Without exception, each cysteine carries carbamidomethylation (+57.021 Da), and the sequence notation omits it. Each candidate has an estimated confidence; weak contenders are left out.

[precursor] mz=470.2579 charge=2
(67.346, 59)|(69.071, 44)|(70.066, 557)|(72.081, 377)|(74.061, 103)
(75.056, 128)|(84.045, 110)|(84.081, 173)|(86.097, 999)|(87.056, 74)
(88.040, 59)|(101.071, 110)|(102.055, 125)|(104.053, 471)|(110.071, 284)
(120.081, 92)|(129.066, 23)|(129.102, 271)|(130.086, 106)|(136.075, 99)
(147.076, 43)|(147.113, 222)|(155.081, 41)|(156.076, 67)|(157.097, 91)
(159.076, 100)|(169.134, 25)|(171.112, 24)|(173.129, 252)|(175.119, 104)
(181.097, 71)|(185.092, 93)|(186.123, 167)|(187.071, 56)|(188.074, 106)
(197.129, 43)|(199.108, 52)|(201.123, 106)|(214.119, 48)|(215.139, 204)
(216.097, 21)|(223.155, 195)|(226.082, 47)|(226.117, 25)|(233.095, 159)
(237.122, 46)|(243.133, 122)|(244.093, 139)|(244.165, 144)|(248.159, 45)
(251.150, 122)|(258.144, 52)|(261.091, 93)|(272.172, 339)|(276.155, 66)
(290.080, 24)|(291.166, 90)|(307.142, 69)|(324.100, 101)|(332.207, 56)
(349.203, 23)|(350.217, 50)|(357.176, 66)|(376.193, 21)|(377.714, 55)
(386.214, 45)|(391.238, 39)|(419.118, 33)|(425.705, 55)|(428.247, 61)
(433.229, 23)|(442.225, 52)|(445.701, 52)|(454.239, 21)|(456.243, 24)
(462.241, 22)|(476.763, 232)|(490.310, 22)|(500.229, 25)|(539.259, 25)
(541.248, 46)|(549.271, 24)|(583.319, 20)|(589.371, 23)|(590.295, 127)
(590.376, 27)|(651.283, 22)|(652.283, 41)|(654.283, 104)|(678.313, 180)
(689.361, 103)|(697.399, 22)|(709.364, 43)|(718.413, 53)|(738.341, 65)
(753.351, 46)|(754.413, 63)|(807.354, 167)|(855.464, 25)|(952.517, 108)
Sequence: HIVPMNTK (prob. 85%); none of these (prob. 15%)
Chemical formula: C41H70N12O11S
Monoisotopic mass: 938.5008 Da
Precursor mass error: +0.5 ppm
Matched intensity: 42%
From protein: Insulin receptor substrate 1 (NEZAVI_LOCUS14369, A0A9P0HQJ7)
Protein positions: 732-739
Order taken from the database: H1-I2, P4-N6
Assignments: 70.066: imm P; 72.081: imm V; 74.061: imm T; 84.081: imm K-NH3; 86.097: imm L/I; 87.056: imm N; 104.053: imm M; 110.071: imm H; 129.102: y1-H2O; 130.086: y1-NH3; 147.113: y1; 223.155: a2; 248.159: y2; 251.150: b2; 332.207: b3-H2O; 350.217: b3; 590.295: y5; 689.361: y6
Further peaks fit a co-eluting peptide: IENVPTGPNNKPK (3+), giving 243.133: b2; 244.165: y2; 357.176: b3; 456.243: b4; 697.399: y6; 754.413: y7; 855.464: y8; 952.517: y9

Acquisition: The biological material was derived from Nezara viridula. Experimental condition: material: salivary glands; sex and stage: mature female; extract: soluble protein extract, trypsin digest. The enzyme used for digestion was trypsin. MS used: Q Exactive Plus.